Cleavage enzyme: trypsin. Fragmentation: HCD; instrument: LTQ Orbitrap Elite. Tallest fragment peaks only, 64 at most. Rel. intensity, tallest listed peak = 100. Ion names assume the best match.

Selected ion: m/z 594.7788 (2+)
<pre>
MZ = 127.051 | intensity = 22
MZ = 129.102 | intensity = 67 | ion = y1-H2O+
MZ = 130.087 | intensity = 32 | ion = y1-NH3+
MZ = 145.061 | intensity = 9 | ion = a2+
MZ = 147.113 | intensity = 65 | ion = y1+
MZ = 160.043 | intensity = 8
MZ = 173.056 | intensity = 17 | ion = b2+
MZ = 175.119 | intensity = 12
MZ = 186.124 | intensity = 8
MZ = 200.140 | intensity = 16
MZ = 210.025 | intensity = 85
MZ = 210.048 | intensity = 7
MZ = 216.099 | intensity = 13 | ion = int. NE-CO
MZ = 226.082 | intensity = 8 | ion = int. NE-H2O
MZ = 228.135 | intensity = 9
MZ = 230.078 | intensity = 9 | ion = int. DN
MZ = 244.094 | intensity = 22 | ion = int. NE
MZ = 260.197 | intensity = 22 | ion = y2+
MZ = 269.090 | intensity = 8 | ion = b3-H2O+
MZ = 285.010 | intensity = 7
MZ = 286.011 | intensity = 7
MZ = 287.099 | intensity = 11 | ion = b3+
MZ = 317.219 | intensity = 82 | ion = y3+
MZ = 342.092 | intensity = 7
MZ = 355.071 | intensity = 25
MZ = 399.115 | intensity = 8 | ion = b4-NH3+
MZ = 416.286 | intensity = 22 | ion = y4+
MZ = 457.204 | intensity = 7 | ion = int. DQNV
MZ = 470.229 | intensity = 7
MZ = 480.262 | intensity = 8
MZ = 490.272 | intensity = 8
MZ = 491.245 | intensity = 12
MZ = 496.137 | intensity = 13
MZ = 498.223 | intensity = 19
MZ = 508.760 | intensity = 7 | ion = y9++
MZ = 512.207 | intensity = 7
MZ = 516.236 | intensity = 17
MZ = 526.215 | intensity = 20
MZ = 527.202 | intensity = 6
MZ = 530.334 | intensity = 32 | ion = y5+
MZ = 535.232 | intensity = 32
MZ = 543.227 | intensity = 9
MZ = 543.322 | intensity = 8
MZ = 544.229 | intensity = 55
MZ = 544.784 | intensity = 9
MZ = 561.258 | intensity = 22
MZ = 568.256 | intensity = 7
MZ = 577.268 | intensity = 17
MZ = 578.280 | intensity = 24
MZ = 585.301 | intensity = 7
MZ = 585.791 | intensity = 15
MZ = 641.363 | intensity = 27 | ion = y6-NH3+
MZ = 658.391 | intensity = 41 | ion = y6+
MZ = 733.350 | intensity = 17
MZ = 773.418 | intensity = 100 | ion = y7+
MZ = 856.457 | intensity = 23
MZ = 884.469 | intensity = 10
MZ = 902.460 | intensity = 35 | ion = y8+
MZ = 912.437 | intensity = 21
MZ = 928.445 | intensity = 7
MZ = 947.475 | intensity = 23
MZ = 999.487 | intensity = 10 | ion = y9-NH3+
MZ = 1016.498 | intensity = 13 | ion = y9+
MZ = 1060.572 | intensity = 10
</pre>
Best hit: GDNEDQNVGIK - 99%
Formula: C47H77N15O21; Theoretical neutral mass: 1187.5418 Da; Matched intensity: 51%; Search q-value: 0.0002